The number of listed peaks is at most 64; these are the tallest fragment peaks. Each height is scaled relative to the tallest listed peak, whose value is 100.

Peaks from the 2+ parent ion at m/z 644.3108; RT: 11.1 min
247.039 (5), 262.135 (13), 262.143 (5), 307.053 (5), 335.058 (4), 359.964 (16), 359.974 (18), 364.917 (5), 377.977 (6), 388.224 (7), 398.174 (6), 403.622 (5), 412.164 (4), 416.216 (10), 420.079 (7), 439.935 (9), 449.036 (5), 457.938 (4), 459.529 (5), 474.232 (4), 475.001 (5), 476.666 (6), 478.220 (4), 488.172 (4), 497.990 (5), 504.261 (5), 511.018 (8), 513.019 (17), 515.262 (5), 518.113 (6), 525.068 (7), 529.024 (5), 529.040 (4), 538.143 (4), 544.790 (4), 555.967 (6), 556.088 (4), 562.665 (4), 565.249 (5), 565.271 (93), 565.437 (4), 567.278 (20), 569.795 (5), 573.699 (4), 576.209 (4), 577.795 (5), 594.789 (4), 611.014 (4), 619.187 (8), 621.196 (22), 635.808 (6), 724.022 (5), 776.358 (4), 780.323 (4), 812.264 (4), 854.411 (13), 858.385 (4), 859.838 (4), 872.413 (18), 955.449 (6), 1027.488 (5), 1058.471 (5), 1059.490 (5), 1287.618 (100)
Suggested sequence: TKGEPAAANDAKN[Deamidated], 65%; else something else, 35%
Fragment assignments:
| m/z | ion |
|---|---|
| 262.143 | y2 |
| 416.216 | b4 |
| 567.278 | b6-NH3 |
| 577.795 | b12++ |
| 635.808 | parent-NH3++ |
| 854.411 | y9-H2O |
| 872.413 | y9 |
| 955.449 | b10 |
| 1058.471 | y11 |
| 1287.618 | parent |

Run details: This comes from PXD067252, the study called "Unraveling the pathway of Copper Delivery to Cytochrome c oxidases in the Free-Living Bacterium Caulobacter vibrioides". Taxon: Caulobacter vibrioides NA1000. The digestion used trypsin. Acquired on timsTOF Pro.